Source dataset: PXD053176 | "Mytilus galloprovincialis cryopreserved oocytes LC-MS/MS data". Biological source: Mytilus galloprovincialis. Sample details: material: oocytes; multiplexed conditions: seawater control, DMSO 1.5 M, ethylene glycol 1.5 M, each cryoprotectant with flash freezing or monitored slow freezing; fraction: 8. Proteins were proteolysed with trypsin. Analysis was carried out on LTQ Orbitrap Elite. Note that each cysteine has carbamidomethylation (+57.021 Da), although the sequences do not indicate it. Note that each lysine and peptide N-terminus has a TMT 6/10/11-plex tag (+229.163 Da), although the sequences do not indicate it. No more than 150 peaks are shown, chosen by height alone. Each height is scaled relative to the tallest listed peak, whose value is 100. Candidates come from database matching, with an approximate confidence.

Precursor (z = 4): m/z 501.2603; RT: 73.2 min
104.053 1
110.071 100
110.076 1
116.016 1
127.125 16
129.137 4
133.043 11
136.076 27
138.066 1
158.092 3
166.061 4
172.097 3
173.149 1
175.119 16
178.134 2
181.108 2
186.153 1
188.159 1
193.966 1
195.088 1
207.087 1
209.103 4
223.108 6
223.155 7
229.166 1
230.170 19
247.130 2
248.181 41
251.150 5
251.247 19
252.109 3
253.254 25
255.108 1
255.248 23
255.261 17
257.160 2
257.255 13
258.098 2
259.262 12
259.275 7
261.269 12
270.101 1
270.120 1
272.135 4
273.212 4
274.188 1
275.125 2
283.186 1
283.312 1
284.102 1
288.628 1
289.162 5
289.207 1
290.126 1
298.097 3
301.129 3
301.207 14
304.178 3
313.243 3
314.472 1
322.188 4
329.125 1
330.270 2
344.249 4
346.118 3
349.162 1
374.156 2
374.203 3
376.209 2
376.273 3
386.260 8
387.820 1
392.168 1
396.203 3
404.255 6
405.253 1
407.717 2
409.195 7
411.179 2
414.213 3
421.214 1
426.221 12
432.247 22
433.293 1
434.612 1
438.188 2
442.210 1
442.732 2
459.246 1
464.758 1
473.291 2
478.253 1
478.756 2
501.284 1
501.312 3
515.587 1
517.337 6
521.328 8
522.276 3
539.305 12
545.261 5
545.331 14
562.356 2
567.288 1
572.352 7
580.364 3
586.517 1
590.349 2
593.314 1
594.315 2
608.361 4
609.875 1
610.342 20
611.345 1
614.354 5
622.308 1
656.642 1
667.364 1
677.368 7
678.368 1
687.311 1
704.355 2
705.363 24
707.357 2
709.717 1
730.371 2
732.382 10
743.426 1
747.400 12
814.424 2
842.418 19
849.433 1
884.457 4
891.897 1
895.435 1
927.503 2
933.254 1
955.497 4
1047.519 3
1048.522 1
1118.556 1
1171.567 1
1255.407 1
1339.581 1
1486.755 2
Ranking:
* AMLCHIYHHALHNR	90%
Modified residues: only the fixed ones; Chemical formula: C85[13C]4H137N28[15N]O20S2; Monoisotopic mass: 2001.0141 Da; Precursor error: -1.0 ppm; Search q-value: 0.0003; Source protein: Eukaryotic translation initiation factor 3 subunit C (MGAL_10B020145, A0A8B6D4L3); Order taken from the database: none
Fragment matches:
- imm H, 110.071
- imm Y, 136.076
- b4, 705.363
- b2, 432.247
- y5, 610.342
- b5, 842.418
- intact tag, 230.170
- y1, 175.119
- tag reporter, 127.125
- b3, 545.331
- b1, 301.207
- y4, 539.305
- y6, 747.400
- y3, 426.221
- imm C(cam), 133.043
- y3-17, 409.195
- a4, 677.368
- int(HI-28), 223.155
- a2, 404.255
- a3, 517.337
- int(HI), 251.150
- y2, 289.162
- int(HAL), 322.188
- tag reporter, 129.137
- y7, 884.457
- a1, 273.212
- int(HA), 209.103
- b6, 955.497
- y2-17, 272.135
- int(HN), 252.109
- y8, 1047.519
- int(CH), 298.097
- int(YH), 301.129
- y6^2, 374.203
- y1-17, 158.092
- y4-17, 522.276
- int(HIY), 414.213
- y6-17, 730.371
- int(HH-28), 247.130
- int(HA-28), 181.108
- a6, 927.503
- y7^2, 442.732
- int(YHH), 438.188
- a5, 814.424
- int(LCH), 411.179
- int(HH), 275.125
- int(HHAL), 459.246
- imm M, 104.053
- int(CH-28), 270.101
- b7, 1118.556
- y8+i, 1048.522
- b6^2, 478.253
- y5-17, 593.314
- y5+i, 611.345
- a4+i, 678.368